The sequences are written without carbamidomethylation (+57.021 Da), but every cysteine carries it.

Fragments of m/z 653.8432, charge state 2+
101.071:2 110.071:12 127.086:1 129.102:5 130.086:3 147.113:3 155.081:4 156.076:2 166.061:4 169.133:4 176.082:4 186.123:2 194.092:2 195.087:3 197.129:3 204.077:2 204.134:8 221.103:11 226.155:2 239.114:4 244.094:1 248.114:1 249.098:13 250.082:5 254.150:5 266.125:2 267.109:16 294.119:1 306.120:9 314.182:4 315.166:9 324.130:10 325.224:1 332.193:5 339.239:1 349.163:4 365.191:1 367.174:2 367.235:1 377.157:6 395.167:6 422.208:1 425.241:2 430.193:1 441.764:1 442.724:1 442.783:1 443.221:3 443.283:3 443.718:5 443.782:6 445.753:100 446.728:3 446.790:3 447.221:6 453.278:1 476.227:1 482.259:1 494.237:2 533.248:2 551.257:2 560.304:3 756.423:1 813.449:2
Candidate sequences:
1) EHGAVGPVLDQGK: 99%
Chemical formula: C56H91N17O19
Theoretical neutral mass: 1305.6677 Da
Intensity explained: 45%
Bond coverage: 10 of 12
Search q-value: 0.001
Annotated peaks: 267.11 (b2) | 249.10 (b2-H2O) | 110.07 (immonium H) | 324.13 (b3) | 306.12 (b3-H2O) | 315.17 (y3-NH3) | 204.13 (y2) | 377.16 (b4-H2O) | 447.22 (y4) | 395.17 (b4) | 129.10 (y1-H2O) | 254.15 (internal VGP) | 332.19 (y3) | 314.18 (y3-H2O) | 239.11 (a2) | 147.11 (y1) | 560.30 (y5) | 130.09 (y1-NH3) | 425.24 (internal PVLD) | 551.26 (b6) | 266.13 (internal HGA) | 101.07 (immonium Q) | 813.45 (y8) | 186.12 (y2-H2O) | 494.24 (b5) | 367.17 (a4) | 533.25 (b6-H2O) | 365.19 (b8-H2O++) | 476.23 (b5-H2O) | 756.42 (y7) | 430.19 (y4-NH3) | 367.24 (internal GPVL)

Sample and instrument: Organisms in this study: Rattus norvegicus and Clonorchis sinensis. The sample: time: adult stage. Proteins were cut into peptides with trypsin. Mass spectrometer used: LTQ Orbitrap Elite.